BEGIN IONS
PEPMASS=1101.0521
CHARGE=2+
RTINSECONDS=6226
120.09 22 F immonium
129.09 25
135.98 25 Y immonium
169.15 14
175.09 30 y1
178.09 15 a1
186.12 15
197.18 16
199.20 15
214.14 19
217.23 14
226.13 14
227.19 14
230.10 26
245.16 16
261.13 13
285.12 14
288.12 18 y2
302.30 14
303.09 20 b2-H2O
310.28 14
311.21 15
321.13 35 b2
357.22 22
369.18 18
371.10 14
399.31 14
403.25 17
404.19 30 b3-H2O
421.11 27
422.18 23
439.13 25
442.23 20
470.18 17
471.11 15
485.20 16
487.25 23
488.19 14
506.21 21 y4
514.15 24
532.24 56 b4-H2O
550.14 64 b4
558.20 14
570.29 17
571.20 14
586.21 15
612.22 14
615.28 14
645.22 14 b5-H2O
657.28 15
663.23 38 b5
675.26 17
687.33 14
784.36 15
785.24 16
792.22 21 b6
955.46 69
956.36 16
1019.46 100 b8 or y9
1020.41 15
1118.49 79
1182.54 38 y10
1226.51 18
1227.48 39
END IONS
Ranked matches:
1) [+42.0106]-YDTQIENIYPVFAVAM[+15.9949]LR 90%
Mods: acetylation on the N-terminus and oxidation on M16; Explained intensity: 37%; Neutral mass: 2200.090 Da; Residues whose order the peaks leave open: Y1-D2, T3-Q4, N7-I8, Y9-V14, A15-M16

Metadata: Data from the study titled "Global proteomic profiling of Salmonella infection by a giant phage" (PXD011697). Sample source (organism): Salmonella phage SPN3US. Conditions of this sample: material: cells; medium: M9CA medium with glucose. The enzyme used for digestion was trypsin. Spectrometer: Orbitrap Fusion Lumos. The fragment scans are low resolution (about ±0.5 m/z).